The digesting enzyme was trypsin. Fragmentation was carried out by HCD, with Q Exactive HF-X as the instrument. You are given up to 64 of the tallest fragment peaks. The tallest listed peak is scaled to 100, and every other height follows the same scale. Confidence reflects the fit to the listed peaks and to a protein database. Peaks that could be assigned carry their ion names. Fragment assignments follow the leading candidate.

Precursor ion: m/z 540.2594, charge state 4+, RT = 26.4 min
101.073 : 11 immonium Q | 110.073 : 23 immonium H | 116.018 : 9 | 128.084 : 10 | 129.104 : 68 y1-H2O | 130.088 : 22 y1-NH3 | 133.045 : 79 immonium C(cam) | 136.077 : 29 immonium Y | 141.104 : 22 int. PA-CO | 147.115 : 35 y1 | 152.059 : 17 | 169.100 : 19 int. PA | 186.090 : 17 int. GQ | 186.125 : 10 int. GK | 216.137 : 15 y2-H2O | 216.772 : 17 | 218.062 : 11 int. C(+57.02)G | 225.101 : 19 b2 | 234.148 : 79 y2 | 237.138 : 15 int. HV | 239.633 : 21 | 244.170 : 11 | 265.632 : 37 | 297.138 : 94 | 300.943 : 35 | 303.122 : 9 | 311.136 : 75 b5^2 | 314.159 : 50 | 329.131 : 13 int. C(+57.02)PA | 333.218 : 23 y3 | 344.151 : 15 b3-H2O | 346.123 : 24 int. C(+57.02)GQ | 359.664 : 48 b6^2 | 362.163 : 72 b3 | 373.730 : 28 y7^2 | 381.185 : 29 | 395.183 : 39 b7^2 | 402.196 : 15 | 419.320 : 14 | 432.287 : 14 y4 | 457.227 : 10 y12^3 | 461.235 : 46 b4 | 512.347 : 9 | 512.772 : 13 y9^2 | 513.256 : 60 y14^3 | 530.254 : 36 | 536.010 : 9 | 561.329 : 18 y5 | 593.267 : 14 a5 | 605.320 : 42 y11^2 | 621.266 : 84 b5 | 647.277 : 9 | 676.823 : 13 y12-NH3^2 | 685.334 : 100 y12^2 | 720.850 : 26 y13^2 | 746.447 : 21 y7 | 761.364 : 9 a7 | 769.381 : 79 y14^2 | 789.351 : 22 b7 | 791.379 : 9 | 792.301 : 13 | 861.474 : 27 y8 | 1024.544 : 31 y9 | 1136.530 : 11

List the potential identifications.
{"SHHVC(+57.02)PAC(+57.02)GQYDGKEVVSK": "99%"}

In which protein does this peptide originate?
Large ribosomal subunit protein bL32 (rpmF, A0A2R8A1C0, Carnobacterium divergens), residues 39 to 57.